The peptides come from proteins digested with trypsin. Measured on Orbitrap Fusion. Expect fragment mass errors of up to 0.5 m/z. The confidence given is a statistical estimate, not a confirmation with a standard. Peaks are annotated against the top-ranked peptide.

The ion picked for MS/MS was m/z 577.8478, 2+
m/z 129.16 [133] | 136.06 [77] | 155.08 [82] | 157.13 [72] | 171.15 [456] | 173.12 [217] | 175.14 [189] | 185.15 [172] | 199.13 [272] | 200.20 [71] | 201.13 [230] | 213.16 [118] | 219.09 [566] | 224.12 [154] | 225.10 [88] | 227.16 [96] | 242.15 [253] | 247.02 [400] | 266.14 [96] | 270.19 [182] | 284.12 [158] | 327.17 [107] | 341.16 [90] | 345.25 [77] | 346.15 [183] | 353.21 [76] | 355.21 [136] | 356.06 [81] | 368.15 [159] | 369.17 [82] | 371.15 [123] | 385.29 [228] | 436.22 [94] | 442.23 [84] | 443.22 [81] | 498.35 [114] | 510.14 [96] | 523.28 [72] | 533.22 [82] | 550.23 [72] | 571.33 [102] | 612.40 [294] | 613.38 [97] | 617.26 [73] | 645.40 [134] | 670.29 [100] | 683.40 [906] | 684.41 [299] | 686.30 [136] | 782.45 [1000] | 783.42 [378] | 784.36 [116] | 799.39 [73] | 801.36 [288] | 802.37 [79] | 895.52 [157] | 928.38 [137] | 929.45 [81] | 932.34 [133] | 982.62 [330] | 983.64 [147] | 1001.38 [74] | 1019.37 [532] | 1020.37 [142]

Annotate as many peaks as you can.
ion	m/z
y1+ +R	175.14
y3+ +PI	385.29
y4+ +L	498.35
y5+ +N	612.40
y6+ +A	683.40
y7+ +V	782.45
y8+ +L	895.52
y9+ +S	982.62
b2+ +AT	173.12
y1-H2O+	157.13
y2-H2O+	270.19
b2-H2O+	155.08
b3-H2O+	242.15
b4-H2O+	355.21
a4+	345.25
y5+ isotope	613.38
y6+ isotope	684.41
y7+ isotope	783.42
y9+ isotope	983.64

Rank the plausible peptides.
ATSLVANLPIR
Assignment confidence: 99%

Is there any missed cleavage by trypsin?
None.